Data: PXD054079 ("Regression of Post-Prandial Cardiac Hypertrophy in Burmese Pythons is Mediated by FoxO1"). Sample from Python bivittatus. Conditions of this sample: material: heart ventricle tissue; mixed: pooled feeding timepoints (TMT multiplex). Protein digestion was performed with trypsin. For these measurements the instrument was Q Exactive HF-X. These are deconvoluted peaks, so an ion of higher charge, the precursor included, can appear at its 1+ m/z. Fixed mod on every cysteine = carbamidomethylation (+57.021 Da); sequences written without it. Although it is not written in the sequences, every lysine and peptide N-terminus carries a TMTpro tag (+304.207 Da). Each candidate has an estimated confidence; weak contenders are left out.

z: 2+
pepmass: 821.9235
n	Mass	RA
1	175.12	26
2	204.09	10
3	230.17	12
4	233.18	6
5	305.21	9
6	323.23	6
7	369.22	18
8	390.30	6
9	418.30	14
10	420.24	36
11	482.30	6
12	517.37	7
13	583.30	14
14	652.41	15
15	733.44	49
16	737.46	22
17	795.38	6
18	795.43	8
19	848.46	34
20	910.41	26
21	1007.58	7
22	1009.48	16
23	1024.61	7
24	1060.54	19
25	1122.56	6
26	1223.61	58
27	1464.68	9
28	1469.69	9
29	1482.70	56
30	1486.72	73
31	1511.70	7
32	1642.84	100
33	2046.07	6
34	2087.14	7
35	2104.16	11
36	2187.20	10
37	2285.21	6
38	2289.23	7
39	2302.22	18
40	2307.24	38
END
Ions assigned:
y1 175.12
y6 733.44
y7 848.46
y9 1060.54
y10 1223.61
b1 420.24
b2 583.30
b4 795.38
b5 910.41
b6 1009.48
b7 1122.56
parent 1642.84
cleaved tag 305.21
Best candidate: DYPDDVIQFAR
Certainty: 99%
Molecular formula: C68[13C]7H112N16[15N]2O23
Calculated mass: 1641.8323 Da
Precursor error: +0.1 ppm
Cleavages seen: 7 of 10
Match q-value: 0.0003
From protein: Semaphorin-3B (SEMA3B, A0A9F2R7E5)
Protein positions: 388-398